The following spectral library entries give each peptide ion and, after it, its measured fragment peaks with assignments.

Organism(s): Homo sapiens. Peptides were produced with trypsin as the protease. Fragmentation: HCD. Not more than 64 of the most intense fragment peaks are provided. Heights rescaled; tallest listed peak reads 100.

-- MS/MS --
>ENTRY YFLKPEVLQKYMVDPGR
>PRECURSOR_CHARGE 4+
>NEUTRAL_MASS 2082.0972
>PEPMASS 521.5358
#mz,Abundance [%],ion
119.050,6,
120.082,14,imm(F)
129.103,42,
136.077,62,imm(Y)
147.045,3,
149.046,8,
165.102,2,y3++
167.057,2,
173.130,2,
175.120,14,y1
199.109,3,int PE-CO
219.115,2,
223.065,2,
227.104,9,int PE
232.142,2,y2
233.167,4,
238.125,2,
239.152,4,
240.136,3,
242.152,3,int LQ
242.188,6,int LK
249.162,11,
267.118,2,
277.157,4,
281.053,9,
283.052,10,
283.146,25,a2
299.064,21,
301.062,27,
302.061,4,
311.142,6,b2
311.184,2,y3-H2O
312.170,3,y3-NH3
326.174,9,int PEV
329.196,100,y3
344.979,2,
346.977,5,
360.194,2,
361.030,4,
416.041,2,
417.038,9,
439.259,3,int PEVL
444.224,4,y4
492.298,3,
543.293,5,y5
559.365,3,
563.335,8,
567.315,3,int PEVLQ
637.306,2,
662.406,3,
663.405,4,
674.335,9,y6
695.418,4,int PEVLQK
714.424,2,
748.343,2,
763.453,9,
764.455,13,
766.401,6,y13++
766.910,7,
837.399,10,y7
840.472,3,
877.499,2,
965.496,5,y8
1203.612,6,
How sure: 99%